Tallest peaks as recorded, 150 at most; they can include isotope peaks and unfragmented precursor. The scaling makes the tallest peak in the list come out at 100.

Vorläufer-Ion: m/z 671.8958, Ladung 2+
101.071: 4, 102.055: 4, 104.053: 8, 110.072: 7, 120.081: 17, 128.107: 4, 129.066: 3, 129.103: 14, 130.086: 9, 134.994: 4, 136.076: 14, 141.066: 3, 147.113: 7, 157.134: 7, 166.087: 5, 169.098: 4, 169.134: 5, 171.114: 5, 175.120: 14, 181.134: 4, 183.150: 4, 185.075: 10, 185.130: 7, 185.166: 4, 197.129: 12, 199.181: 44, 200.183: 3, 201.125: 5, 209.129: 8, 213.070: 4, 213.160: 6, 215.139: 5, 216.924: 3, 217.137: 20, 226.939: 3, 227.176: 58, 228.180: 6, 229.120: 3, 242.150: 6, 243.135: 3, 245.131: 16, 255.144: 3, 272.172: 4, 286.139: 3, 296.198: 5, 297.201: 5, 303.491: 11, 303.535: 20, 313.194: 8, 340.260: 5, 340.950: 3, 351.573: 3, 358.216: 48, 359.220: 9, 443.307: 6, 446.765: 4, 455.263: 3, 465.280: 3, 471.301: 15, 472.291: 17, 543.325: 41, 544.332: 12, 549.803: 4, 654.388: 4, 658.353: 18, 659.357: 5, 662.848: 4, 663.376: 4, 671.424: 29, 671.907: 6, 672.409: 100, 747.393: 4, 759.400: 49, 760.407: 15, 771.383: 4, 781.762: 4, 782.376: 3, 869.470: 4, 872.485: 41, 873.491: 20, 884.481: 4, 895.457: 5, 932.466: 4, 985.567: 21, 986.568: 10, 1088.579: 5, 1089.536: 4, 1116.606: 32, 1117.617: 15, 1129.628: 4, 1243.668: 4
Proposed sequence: LIMLLTDAPSIR, 99%
Molecular formula: C60H107N15O17S
Monoisotopic mass: 1341.7690 Da
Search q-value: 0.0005
From protein: Lysine--tRNA ligase (lysS, A0ABT6TR65)
Location: 484-495
Order taken from the database: P9-I11
Fragment ions:
- b2, 227.176
- y7, 759.400
- b3, 358.216
- a2, 199.181
- y8, 872.485
- y5, 543.325
- y10, 1116.606
- y9, 985.567
- int IM-CO, 217.137
- y8 iso1, 873.491
- y6, 658.353
- y4, 472.291
- int IM, 245.131
- y10 iso1, 1117.617
- b4, 471.301
- y7 iso1, 760.407
- y1, 175.120
- int LT-H2O, 197.129
- y5 iso1, 544.332
- y9 iso1, 986.568
- b3 iso1, 359.220
- imm. M, 104.053
- b2 iso1, 228.180
- a4, 443.307
- int SI, 201.125
- int LT, 215.139
- y6 iso1, 659.357
- int AP, 169.098
- precursor-NH3^2+, 663.376
- y10-H2O^2+, 549.803
- a2 iso1, 200.183
- y4-NH3, 455.263

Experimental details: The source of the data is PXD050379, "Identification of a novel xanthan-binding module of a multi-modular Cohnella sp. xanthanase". The sample under study is from Cohnella sp. Digested with trypsin. Peptides were fragmented with HCD and the spectra were recorded on Q Exactive HF.